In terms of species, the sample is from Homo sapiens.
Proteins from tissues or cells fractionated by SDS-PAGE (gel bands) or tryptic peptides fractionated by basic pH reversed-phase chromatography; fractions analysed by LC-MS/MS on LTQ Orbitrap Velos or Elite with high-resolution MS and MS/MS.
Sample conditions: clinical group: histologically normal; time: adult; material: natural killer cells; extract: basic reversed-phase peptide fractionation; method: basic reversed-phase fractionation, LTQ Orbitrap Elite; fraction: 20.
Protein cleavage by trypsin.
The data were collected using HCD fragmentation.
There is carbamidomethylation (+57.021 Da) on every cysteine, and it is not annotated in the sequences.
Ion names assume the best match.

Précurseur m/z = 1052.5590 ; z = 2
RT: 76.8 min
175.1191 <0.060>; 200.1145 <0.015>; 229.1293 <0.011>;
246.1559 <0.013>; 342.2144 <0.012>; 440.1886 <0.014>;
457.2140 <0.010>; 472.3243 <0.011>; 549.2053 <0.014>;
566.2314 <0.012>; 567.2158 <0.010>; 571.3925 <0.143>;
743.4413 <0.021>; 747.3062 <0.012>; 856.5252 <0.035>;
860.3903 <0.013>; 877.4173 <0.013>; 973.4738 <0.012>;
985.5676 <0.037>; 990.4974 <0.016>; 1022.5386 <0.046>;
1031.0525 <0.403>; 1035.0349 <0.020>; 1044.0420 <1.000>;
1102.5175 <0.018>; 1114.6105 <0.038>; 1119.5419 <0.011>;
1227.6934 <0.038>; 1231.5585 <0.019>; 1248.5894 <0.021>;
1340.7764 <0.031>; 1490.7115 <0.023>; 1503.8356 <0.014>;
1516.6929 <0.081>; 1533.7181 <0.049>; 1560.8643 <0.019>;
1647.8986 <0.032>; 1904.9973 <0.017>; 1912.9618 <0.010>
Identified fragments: {"1044.0420": "parent-NH3^2", "571.3925": "y5", "1516.6929": "b13-NH3", "175.1191": "y1", "1533.7181": "b13", "1114.6105": "y10", "1227.6934": "y11", "985.5676": "y9", "856.5252": "y8", "1647.8986": "y15", "1340.7764": "y12", "743.4413": "y7", "1248.5894": "b10", "1231.5585": "b10-NH3", "1560.8643": "y14", "1102.5175": "b9-NH3", "1904.9973": "y17", "990.4974": "b8", "200.1145": "b1", "1503.8356": "y13", "440.1886": "b3-NH3", "246.1559": "y2", "860.3903": "b7-NH3", "877.4173": "b7", "342.2144": "y3-NH3", "747.3062": "b6-NH3", "973.4738": "b8-NH3", "1119.5419": "b9", "229.1293": "y2-NH3", "472.3243": "y4", "457.2140": "b3", "1912.9618": "b17-NH3"}
Proposed sequence: (carb)-RQESGYLIEEIGDVLLAR
Confidence: 99%
Elemental formula: C91H150N26O31
Explained intensity: 78%
Cleavages seen: 14 of 17
Protein: Rho guanine nucleotide exchange factor 1 (ARHGEF1, Q92888)
Taxon: Homo sapiens
Residues whose order the peaks leave open: Q2-E3, G12-D13